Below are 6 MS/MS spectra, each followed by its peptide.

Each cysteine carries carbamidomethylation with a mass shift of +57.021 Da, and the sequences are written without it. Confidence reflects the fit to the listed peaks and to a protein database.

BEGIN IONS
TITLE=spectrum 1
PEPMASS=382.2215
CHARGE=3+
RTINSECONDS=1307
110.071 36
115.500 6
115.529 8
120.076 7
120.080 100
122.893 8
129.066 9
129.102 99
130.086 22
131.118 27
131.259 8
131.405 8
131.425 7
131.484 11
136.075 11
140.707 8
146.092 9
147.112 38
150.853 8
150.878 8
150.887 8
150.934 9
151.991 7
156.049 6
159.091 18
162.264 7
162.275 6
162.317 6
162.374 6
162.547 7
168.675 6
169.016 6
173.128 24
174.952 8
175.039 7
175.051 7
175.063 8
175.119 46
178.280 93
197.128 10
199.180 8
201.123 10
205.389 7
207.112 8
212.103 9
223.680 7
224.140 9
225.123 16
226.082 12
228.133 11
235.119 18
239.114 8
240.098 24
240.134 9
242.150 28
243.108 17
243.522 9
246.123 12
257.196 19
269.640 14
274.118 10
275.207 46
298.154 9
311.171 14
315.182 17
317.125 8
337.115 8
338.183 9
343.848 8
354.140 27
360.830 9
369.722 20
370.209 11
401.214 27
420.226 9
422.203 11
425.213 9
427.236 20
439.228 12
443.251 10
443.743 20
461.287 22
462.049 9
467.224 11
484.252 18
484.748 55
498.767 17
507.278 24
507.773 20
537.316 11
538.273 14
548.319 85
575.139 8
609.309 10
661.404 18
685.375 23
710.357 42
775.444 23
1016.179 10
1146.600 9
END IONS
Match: LQQNISWKK, 99%
Molecular formula: C52H85N15O14
Identified fragments: 129.102 is y(1)-H2O+; 130.086 is y(1)-NH3+; 147.112 is y(1)+; 159.091 is Imm-W; 224.140 is b(2)-H2O+; 225.123 is b(2)-NH3+; 242.150 is b(2)+; 257.196 is y(2)-H2O+; 275.207 is y(2)+; 370.209 is b(3)+; 443.251 is y(7)-H2O++; 443.743 is y(7)-NH3++; 461.287 is y(3)+; 467.224 is b(4)-NH3+; 484.252 is b(4)+; 507.278 is y(8)-H2O++; 507.773 is y(8)-NH3++; 548.319 is y(4)+; 661.404 is y(5)+; 775.444 is y(6)+

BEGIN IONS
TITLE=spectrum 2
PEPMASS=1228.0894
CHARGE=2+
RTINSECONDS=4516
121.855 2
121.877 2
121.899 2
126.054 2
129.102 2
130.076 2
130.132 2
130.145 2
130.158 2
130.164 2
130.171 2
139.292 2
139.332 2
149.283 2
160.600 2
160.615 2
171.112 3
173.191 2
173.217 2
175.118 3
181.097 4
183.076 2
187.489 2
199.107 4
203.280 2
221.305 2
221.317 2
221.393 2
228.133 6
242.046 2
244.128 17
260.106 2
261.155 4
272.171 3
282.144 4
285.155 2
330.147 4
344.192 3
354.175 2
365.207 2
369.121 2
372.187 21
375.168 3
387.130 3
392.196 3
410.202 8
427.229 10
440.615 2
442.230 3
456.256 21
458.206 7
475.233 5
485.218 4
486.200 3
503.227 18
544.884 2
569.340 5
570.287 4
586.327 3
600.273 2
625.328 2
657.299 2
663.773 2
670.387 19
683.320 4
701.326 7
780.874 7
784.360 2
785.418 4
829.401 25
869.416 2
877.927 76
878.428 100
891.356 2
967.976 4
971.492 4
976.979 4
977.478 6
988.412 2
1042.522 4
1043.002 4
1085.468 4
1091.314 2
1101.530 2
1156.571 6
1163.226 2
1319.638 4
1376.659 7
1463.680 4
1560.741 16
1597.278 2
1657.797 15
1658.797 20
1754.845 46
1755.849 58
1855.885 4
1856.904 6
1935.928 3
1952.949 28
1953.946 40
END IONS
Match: SGVQMPTPPPSGYNAWDTLPSPR, 99%
Molecular formula: C109H163N29O34S
Identified fragments: 171.112 is internal-PT-CO; 175.118 is y(1)+; 181.097 is internal-PT-H2O; 199.107 is internal-PT; 228.133 is internal-VQ; 244.128 is b(3)+; 260.106 is internal-QM; 272.171 is y(2)+; 282.144 is internal-PPS; 285.155 is internal-GVQ; 330.147 is internal-MPT; 344.192 is a(4)+; 354.175 is b(4)-H2O+; 372.187 is b(4)+; 456.256 is y(4)+; 458.206 is internal-QMPT; 475.233 is a(5)+; 485.218 is b(5)-H2O+; 486.200 is b(5)-NH3+; 503.227 is b(5)+; 569.340 is y(5)+; 670.387 is y(6)+; 683.320 is b(7)-H2O+; 701.326 is b(7)+; 780.874 is y(14)++; 785.418 is y(7)+; 829.401 is y(15)++; 869.416 is y(16)-NH3++; 877.927 is y(16)++; 878.428 is y(16)++ M+1; 967.976 is y(18)-H2O++; 971.492 is y(8)+; 976.979 is y(18)++; 977.478 is y(18)++ M+1; 1042.522 is y(9)+; 1156.571 is y(10)+; 1319.638 is y(11)+; 1376.659 is y(12)+; 1463.680 is y(13)+; 1560.741 is y(14)+; 1657.797 is y(15)+; 1658.797 is y(15)+ M+1; 1754.845 is y(16)+; 1755.849 is y(16)+ M+1; 1855.885 is y(17)+; 1856.904 is y(17)+ M+1; 1935.928 is y(18)-NH3+; 1952.949 is y(18)+; 1953.946 is y(18)+ M+1

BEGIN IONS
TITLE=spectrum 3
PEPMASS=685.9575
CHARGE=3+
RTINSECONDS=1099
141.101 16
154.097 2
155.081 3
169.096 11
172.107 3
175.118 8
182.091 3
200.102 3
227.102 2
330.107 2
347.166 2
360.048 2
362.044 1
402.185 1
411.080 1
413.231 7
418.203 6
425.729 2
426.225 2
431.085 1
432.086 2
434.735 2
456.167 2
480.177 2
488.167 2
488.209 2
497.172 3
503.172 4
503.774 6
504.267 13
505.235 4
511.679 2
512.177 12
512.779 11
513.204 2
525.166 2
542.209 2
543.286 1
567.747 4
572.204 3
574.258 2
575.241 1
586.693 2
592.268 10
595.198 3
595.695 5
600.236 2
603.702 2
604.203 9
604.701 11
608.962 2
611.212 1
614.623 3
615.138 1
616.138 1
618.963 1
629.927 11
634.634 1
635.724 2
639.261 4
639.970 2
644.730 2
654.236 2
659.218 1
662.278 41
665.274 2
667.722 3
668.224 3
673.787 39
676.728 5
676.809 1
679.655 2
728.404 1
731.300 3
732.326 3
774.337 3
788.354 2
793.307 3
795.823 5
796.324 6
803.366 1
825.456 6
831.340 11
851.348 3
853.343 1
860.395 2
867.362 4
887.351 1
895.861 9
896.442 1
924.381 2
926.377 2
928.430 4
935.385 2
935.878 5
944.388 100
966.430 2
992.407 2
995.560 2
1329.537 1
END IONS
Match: APPEAEDPDRGQPCNSCR, 99%
Molecular formula: C80H126N28O32S2
Identified fragments: 141.101 is a(2)+; 169.096 is b(2)+; 175.118 is y(1)+; 227.102 is internal-PE; 542.209 is internal-PEAED; 567.747 is y(9)++; 629.927 is y(16)+++; 639.261 is internal-PPEAED; 662.278 is y(17)+++; 665.274 is y(11)-NH3++; 673.787 is y(11)++; 731.300 is y(12)++; 793.307 is y(6)+; 795.823 is y(13)++; 796.324 is y(13)++ M+1; 831.340 is y(14)++; 887.351 is y(15)-NH3++; 895.861 is y(15)++; 935.385 is y(16)-H2O++; 935.878 is y(16)-NH3++; 944.388 is y(16)++; 1329.537 is y(11)-NH3+

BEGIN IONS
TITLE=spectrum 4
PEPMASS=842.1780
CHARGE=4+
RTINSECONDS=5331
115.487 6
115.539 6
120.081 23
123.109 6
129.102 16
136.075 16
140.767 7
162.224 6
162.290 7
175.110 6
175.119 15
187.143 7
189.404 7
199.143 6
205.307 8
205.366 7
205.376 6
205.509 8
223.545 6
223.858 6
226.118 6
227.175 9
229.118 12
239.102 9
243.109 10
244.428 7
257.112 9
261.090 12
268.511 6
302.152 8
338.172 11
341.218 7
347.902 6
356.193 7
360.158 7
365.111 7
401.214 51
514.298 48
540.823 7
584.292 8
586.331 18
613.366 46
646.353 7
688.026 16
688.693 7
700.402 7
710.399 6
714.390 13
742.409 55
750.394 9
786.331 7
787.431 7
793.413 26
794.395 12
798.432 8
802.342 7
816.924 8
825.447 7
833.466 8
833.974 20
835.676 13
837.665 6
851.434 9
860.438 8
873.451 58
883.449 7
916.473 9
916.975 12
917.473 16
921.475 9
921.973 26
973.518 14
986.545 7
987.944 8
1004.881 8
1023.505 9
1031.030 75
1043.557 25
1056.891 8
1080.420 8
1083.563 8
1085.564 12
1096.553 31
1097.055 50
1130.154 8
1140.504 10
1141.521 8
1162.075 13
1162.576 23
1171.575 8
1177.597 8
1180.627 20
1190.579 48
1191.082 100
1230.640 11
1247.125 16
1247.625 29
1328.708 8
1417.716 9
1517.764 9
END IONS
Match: LQEARPCVIVSNHQSILDMMGLMEVLPER, 99%
Molecular formula: C143H241N41O44S4
Identified fragments: 175.119 is y(1)+; 302.152 is internal-MGL; 360.158 is internal-LDM; 401.214 is y(3)+; 514.298 is y(4)+; 613.366 is y(5)+; 742.409 is y(6)+; 816.924 is b(14)++; 851.434 is b(15)-H2O++; 860.438 is b(15)++; 873.451 is y(7)+; 916.975 is b(16)++; 917.473 is b(16)++ M+1; 973.518 is b(17)++; 1031.030 is b(18)++; 1043.557 is y(9)+; 1096.553 is b(19)++; 1097.055 is b(19)++ M+1; 1162.075 is b(20)++; 1162.576 is b(20)++ M+1; 1190.579 is b(21)++; 1191.082 is b(21)++ M+1; 1247.125 is b(22)++; 1247.625 is y(22)-NH3++

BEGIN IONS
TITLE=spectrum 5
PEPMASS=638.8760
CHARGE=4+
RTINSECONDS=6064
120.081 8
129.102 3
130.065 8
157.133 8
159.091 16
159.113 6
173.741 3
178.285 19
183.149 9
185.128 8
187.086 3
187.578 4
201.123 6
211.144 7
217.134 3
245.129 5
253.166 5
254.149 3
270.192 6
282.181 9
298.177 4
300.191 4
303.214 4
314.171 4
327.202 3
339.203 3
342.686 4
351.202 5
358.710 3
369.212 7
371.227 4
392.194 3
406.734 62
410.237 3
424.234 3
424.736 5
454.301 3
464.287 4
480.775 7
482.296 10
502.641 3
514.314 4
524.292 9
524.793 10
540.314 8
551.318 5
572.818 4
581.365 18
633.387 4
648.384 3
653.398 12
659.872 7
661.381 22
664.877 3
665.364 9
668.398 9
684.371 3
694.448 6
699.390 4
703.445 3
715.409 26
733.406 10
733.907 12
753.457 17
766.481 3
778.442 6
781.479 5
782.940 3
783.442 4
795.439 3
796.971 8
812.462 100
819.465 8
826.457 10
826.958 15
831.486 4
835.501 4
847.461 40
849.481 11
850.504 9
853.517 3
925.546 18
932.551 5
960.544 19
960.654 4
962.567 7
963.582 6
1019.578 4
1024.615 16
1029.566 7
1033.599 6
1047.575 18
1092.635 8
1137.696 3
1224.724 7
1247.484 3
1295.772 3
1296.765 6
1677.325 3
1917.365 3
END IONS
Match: LRPFFWLSPLASLVIPPVTDRK, 99%
Molecular formula: C124H194N30O28
Identified fragments: 120.081 is Imm-F; 129.102 is y(1)-H2O+; 157.133 is internal-LA-CO; 159.091 is Imm-W; 183.149 is internal-PL-CO; 185.128 is internal-LA; 201.123 is internal-LS; 211.144 is internal-PL; 217.134 is internal-PF-CO; 245.129 is internal-PF; 253.166 is b(2)-NH3+; 270.192 is b(2)+; 282.181 is internal-PLA; 298.177 is internal-LSP; 300.191 is internal-SLV; 303.214 is y(2)+; 369.212 is internal-SPLA; 371.227 is internal-ASLV; 392.194 is internal-PFF; 406.734 is y(7)++; 424.234 is b(6)++; 480.775 is b(7)++; 482.296 is internal-PLASL; 502.641 is y(14)+++; 514.314 is b(4)+; 524.292 is b(8)++; 524.793 is b(8)++ M+1; 572.818 is b(9)++; 581.365 is internal-PLASLV; 633.387 is a(5)+; 648.384 is y(12)++; 661.381 is b(5)+; 664.877 is b(11)++; 699.390 is b(12)-H2O++; 715.409 is y(6)+; 753.457 is y(14)++; 795.439 is y(7)-NH3+; 796.971 is y(15)++; 812.462 is y(7)+; 819.465 is a(6)+; 847.461 is b(6)+; 853.517 is y(16)++; 925.546 is y(8)+; 932.551 is a(7)+; 960.544 is b(7)+; 1019.578 is a(8)+; 1024.615 is y(9)+; 1029.566 is b(8)-H2O+; 1047.575 is b(8)+; 1137.696 is y(10)+; 1224.724 is y(11)+; 1295.772 is y(12)+

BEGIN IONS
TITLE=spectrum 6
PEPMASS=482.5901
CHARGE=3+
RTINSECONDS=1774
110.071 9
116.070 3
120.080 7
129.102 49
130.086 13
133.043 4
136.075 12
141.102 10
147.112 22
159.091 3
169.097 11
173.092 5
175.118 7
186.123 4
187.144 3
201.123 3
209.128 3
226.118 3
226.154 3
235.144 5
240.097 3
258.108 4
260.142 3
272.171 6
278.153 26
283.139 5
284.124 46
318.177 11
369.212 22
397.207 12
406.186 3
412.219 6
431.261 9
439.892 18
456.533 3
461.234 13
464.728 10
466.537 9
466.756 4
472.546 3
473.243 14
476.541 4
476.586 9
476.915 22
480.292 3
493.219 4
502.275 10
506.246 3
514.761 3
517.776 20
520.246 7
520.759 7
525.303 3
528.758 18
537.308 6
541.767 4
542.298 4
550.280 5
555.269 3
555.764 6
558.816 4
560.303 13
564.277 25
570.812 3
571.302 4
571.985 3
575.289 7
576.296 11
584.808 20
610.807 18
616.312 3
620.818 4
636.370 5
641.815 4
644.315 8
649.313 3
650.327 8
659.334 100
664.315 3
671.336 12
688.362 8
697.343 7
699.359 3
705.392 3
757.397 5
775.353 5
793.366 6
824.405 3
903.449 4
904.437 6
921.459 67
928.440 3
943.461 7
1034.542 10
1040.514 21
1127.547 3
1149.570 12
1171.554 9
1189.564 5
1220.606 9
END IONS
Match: KPADIPNRFEMK, 99%
Molecular formula: C64H104N18O18S
Identified fragments: 120.080 is Imm-F; 129.102 is y(1)-H2O+; 130.086 is y(1)-NH3+; 141.102 is internal-PA-CO; 147.112 is y(1)+; 169.097 is internal-PA; 209.128 is b(2)-NH3+; 226.154 is b(2)+; 260.142 is y(2)-H2O+; 278.153 is y(2)+; 284.124 is internal-PAD; 397.207 is internal-PADI; 412.219 is b(4)+; 439.892 is y(11)+++; 461.234 is y(7)++; 476.586 is precursor-H2O+++; 476.915 is precursor-NH3+++; 517.776 is y(8)++; 525.303 is b(5)+; 575.289 is y(9)++; 576.296 is b(10)-NH3++; 584.808 is b(10)++; 610.807 is y(10)++; 641.815 is b(11)-NH3++; 644.315 is internal-PNRFE; 650.327 is b(11)++; 659.334 is y(11)++; 775.353 is internal-PNRFEM; 824.405 is y(6)+; 903.449 is y(7)-H2O+; 904.437 is y(7)-NH3+; 921.459 is y(7)+; 1034.542 is y(8)+; 1149.570 is y(9)+; 1220.606 is y(10)+

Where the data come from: Source organism: Homo sapiens. The study asks how the lysosomal protein TMEM55B coordinates cellular responses to oxidative stress. GFP-tagged TMEM55B (wild type or the PPXY-motif mutant P66A) was immunoprecipitated from U2OS cells treated with or without sodium arsenite, and the interactors and ubiquitination sites of TMEM55B were identified by mass spectrometry. Adenovirus-expressed TMEM55B-WT-GFP or P66A-GFP in U2OS cells, ±300 µM NaAsO2 for 2 h; GFP-Trap immunoprecipitation, SDS-PAGE gel bands, TCEP/chloroacetamide, chymotrypsin digestion; nanoLC (Ultimate 3000) on Orbitrap Fusion Lumos; Mascot/Proteome Discoverer label-free AUC. Sample details: strain: U2OS; material: cells; genotype: overexpression of TMEM55B-GFP; extract: GFP immunoprecipitation, gel bands. Fragment spectra were generated by HCD and measured on Orbitrap Fusion Lumos.